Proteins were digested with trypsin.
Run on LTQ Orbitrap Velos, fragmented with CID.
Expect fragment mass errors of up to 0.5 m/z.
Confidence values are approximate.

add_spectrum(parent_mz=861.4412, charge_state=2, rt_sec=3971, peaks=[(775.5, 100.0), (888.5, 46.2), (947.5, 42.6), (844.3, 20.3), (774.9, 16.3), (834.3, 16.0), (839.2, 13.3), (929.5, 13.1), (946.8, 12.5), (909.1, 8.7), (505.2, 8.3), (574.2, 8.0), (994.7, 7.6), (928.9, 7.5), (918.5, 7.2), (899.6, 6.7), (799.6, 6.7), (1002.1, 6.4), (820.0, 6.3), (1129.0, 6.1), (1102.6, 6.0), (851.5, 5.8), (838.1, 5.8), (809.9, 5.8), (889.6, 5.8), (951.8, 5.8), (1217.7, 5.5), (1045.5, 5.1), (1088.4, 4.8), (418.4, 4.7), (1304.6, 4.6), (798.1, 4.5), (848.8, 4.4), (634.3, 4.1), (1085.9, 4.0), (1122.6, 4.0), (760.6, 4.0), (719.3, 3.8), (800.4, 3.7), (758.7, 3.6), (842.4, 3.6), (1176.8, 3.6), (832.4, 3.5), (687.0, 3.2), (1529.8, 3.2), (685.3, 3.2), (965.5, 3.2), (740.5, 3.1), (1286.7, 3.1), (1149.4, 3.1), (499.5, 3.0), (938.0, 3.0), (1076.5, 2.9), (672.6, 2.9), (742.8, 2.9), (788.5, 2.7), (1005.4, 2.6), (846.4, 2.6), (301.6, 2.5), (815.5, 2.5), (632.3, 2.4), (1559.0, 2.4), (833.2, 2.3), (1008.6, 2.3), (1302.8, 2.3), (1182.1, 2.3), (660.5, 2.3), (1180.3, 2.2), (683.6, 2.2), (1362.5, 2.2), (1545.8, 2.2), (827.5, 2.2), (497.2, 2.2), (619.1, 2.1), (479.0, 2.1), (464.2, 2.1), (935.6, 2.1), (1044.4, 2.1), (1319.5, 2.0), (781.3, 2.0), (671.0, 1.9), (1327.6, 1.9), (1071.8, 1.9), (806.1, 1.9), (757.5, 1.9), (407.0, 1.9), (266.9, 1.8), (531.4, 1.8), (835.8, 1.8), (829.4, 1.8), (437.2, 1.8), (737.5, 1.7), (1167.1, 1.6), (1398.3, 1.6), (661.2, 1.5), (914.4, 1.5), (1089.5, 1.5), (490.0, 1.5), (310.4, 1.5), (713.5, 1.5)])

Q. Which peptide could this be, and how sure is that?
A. FDLEESLLPFLENR (99%)

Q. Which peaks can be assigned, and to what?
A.
531.4 → y4
775.5 → y6
888.5 → y7
1217.7 → y10
505.2 → b4
634.3 → b5
834.3 → b7
947.5 → b8
1044.4 → b9
1304.6 → b11
929.5 → b8-H2O
1286.7 → b11-H2O
1529.8 → b13-H2O
889.6 → y7 13C

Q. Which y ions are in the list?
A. y4, y6, y7 and y10.